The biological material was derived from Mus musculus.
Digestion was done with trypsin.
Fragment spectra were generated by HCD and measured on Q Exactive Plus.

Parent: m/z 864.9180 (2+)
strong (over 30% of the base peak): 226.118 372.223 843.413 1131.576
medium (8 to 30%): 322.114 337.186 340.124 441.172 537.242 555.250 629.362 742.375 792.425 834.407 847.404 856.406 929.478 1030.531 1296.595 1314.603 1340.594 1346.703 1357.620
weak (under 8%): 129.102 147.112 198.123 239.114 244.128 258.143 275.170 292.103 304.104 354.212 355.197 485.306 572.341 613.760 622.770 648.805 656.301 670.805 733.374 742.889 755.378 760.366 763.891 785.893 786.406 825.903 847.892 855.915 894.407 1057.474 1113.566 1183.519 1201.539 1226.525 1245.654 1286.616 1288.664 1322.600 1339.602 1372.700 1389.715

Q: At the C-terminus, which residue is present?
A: Lysine [K].

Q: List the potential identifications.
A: DSHTR[+0.9840]TTHYGSLPQK (confidence 0.90)

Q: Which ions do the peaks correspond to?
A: 147.112 [y1] | 275.170 [y2] | 372.223 [y3] | 485.306 [y4] | 572.341 [y5] | 629.362 [y6] | 792.425 [y7] | 929.478 [y8] | 1030.531 [y9] | 1131.576 [y10] | 1288.664 [y11] | 1389.715 [y12] | 763.891 [y13^2+] | 340.124 [b3] | 441.172 [b4] | 622.770 [b11^2+] | 1357.620 [b12] | 129.102 [y1-H2O] | 258.143 [y2-NH3] | 354.212 [y3-H2O] | 355.197 [y3-NH3] | 1113.566 [y10-H2O] | 1372.700 [y12-NH3] | 755.378 [y13-NH3^2+] | 322.114 [b3-H2O] | 1226.525 [b11-H2O] | 613.760 [b11-H2O^2+] | 1339.602 [b12-H2O] | 1340.594 [b12-NH3] | 670.805 [b12-NH3^2+] | 855.915 [precursor-H2O^2+] | 856.406 [precursor-NH3^2+] | 198.123 [int PQ-CO] | 226.118 [int PQ] | 239.114 [int HT]

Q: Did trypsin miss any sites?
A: No missed sites.